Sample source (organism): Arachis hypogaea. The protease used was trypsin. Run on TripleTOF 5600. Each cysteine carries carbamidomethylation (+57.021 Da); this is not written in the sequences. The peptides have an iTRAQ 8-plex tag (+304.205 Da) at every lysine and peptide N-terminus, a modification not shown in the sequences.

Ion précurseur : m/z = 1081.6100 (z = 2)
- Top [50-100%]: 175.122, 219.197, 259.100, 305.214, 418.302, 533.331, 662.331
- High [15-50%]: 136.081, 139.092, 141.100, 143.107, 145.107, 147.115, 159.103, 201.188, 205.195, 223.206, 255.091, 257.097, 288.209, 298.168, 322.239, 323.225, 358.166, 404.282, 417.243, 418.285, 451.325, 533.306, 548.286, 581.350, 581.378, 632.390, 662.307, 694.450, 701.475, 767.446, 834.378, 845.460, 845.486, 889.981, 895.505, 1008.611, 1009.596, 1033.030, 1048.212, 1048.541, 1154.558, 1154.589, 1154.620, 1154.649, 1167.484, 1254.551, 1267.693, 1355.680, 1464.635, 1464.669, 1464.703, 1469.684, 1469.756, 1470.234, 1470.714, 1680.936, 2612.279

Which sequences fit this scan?
IYISNLPPDVTIDELR
Reliability: 0.99

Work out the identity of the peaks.
175.122,y1
418.302,b1
305.214,tag ion
581.350,b2
845.460,y7
895.505,b5
1154.620,y10
417.243,y3
288.209,y2
1008.611,b6
694.450,b3
1267.693,y11